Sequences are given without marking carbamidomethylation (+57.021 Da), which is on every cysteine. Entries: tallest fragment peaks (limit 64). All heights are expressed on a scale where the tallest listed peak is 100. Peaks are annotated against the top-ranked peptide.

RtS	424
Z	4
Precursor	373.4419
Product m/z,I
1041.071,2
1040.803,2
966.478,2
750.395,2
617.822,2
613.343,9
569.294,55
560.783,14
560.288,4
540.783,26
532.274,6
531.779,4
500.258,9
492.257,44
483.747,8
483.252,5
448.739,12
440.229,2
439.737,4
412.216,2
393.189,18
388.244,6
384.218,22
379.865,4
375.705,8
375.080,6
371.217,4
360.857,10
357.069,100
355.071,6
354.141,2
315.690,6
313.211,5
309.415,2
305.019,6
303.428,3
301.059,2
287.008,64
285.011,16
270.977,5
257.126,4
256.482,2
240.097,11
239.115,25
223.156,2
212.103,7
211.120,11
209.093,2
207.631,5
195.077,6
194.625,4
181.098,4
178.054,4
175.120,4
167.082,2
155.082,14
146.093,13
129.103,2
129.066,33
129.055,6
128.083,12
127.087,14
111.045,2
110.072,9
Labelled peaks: nothing assigned
ID: none found
Precursor neutral mass: 1489.738 Da

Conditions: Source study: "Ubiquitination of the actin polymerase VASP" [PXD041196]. The material is from Homo sapiens. Experimental condition: strain: HEK293; material: immunoprecipitated Myc-VASP gel band; genotype: overexpression of Myc-tagged human VASP; treatment: MG-132; dose: 10 µM; time: 1 h; extract: Myc immunoprecipitation. The peptides come from proteins digested with trypsin. Precursors were fragmented using HCD; instrument: Q Exactive HF.